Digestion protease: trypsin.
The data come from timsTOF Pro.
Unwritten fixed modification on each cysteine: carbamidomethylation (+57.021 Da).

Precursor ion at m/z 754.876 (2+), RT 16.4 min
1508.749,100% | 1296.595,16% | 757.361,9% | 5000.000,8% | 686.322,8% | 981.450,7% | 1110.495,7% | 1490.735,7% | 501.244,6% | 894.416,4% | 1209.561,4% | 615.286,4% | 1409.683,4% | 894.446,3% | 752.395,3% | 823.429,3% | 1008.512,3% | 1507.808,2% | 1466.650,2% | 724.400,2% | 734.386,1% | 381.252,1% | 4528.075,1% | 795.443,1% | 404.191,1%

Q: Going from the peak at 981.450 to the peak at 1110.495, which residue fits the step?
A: Gap 129.045: glutamate (E), residue mass 129.043.

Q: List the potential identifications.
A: VISVESHAANPNDR
Conf.: firm
Runners-up: none

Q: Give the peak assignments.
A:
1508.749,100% precursor | 1296.595,16% y12 | 757.361,9% y7 | 5000.000,8% none | 686.322,8% y6 | 981.450,7% y9 | 1110.495,7% y10 | 1490.735,7% none | 501.244,6% y4 | 894.416,4% y8 | 1209.561,4% y11 | 615.286,4% y5 | 1409.683,4% y13 | 894.446,3% none | 752.395,3% b7 | 823.429,3% b8 | 1008.512,3% b10 | 1507.808,2% none | 1466.650,2% none | 724.400,2% a7 | 734.386,1% b7-H2O | 381.252,1% b4-H2O | 4528.075,1% none | 795.443,1% none | 404.191,1% y3

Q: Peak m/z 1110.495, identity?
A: The peak at m/z 1110.495 comes from y10, that is, the last 10 residues (ESHAANPNDR), charge 1+.

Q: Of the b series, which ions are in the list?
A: b7, b8 and b10.